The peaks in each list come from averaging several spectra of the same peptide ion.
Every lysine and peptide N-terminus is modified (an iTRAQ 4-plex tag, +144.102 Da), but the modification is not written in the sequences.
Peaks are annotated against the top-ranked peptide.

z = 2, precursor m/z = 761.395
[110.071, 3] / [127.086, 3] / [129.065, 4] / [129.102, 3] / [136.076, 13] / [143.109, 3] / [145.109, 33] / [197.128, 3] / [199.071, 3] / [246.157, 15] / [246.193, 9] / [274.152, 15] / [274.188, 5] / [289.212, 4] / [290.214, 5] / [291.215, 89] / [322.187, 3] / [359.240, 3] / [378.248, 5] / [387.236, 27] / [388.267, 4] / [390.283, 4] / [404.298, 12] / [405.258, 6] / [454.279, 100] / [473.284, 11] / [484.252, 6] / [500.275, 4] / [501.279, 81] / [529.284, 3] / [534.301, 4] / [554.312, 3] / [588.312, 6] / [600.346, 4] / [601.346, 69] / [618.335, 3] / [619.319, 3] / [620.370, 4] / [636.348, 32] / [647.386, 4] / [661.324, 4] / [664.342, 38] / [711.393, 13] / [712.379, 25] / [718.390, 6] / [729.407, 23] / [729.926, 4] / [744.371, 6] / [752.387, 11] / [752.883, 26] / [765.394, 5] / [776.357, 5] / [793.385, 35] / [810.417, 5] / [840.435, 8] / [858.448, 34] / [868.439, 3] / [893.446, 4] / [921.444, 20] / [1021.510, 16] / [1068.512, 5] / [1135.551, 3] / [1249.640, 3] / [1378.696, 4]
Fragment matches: 136.076 (immonium Y); 145.109 (cleaved tag); 246.157 (a1); 274.152 (b1); 274.188 (y1-NH3); 291.215 (y1); 359.240 (a2); 387.236 (b2); 454.279 (y2); 473.284 (a3); 484.252 (b3-NH3); 501.279 (b3); 601.346 (y3); 636.348 (a4); 664.342 (b4); 711.393 (y4-H2O); 712.379 (y4-NH3); 729.407 (y4); 752.387 (prec-H2O++); 752.883 (prec-NH3++); 765.394 (a5); 776.357 (b5-NH3); 793.385 (b5); 840.435 (y5-H2O); 858.448 (y5); 893.446 (a6); 921.444 (b6); 1021.510 (y6); 1068.512 (b7); 1135.551 (y7)
ID: ELNYEQFYK (0.99)
PTMs: only the fixed ones | Formula: C66[13C]6H104N14[15N]2O20 | Matched intensity: 84%

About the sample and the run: The specimen is from Plasmodium falciparum. Ions fragmented via HCD.